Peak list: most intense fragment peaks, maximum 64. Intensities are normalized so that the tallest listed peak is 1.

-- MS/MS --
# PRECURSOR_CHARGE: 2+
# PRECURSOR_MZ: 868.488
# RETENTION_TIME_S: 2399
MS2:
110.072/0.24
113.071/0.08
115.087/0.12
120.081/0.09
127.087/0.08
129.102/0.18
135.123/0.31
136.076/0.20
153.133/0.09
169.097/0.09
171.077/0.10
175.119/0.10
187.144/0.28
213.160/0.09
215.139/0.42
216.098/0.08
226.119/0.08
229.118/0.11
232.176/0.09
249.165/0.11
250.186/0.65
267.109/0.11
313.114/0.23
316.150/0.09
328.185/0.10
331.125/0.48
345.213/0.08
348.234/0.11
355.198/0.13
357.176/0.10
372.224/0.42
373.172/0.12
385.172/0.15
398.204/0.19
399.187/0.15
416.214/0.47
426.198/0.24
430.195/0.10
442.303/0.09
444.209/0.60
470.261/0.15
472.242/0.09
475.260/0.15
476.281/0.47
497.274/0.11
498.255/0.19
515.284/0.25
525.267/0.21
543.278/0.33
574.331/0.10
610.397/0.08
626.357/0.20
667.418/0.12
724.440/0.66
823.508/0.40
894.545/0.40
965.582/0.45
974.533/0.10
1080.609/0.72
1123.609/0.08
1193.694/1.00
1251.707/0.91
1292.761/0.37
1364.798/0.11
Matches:
1. AGSDLVLDAAVGGK(+6)PEPK(+6) | confident, 99%
PTMs: a heavy SILAC label on K14 and a heavy SILAC label on K18
Formula: C63[13C]12H126N20O26
Matched intensity: 63%
Cleavages seen: 14 of 17
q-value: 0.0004
From protein: Titin (Ttn, A2ASS6)
Residues: 30850-30867
Fragment assignments: y1 (153.133), y2 (250.186), y4 (476.281), y5 (610.397), y6 (667.418), y7 (724.440), y8 (823.508), y9 (894.545), y10 (965.582), y11 (1080.609), y12 (1193.694), y13 (1292.761), b3 (216.098), b4 (331.125), b5 (444.209), b6 (543.278), y1-H2O (135.123), y2-H2O (232.176), b4-H2O (313.114), b5-H2O (426.198), b6-H2O (525.267), a5 (416.214), a6 (515.284), internal LV (213.160), internal DL (229.118), internal GGK(+6) (249.165), internal SDL (316.150), internal DLV (328.185), internal VGGK(+6) (348.234), internal DAAV (357.176), internal GSDL (373.172)

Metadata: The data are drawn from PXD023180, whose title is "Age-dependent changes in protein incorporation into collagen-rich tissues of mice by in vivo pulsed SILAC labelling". The sample was prepared from Mus musculus. The sample: treatment: pulsed SILAC heavy lysine diet. Cleaved with trypsin. These are HCD spectra.